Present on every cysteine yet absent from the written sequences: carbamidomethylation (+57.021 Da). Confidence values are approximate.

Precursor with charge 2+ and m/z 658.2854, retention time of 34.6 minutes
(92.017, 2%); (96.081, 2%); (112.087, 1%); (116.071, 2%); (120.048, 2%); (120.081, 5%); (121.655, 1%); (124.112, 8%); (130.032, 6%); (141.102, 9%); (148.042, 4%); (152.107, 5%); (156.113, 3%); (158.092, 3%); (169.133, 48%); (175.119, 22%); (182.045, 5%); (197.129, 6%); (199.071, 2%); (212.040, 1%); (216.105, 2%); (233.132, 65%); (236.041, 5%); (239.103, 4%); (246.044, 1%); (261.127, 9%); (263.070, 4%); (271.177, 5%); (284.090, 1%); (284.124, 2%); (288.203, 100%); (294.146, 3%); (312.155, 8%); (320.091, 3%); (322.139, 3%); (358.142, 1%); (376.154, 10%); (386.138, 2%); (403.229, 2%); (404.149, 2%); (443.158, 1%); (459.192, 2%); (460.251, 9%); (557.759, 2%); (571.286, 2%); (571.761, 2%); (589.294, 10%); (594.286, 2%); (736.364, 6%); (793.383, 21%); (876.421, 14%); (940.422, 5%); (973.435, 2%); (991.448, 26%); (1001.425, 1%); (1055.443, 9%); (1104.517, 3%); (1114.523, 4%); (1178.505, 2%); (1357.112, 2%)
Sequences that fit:
* M[Oxidation]IDM[Oxidation]GFEGDIR: 0.99
Molecular formula: C54H86N14O20S2; Precursor error: -1.7 ppm; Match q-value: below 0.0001
Fragment annotation: imm. R-NH3 = 112.087, a1 = 120.048, imm. F = 120.081, y1-NH3 = 158.092, y1 = 175.119, b2-CH4SO = 197.129, a2 = 233.132, b2 = 261.127, int(DM[Oxidation]) = 263.070, y2-NH3 = 271.177, y2 = 288.203, b3-CH4SO = 312.155, int(DM[Oxidation]G) = 320.091, b3-H2O = 358.142, b3 = 376.154, y3 = 403.229, b4-CH4SO = 459.192, y4 = 460.251, y5-H2O = 571.286, y5 = 589.294, y6 = 736.364, y7 = 793.383, y8-CH4SO = 876.421, y8 = 940.422, y9-CH4SO = 991.448, y9 = 1055.443

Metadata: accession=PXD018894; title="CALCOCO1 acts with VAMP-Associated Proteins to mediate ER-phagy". Sample source (organism): Homo sapiens. Peptides were produced with trypsin as the protease. The instrument was Q Exactive, and the fragmentation method was HCD.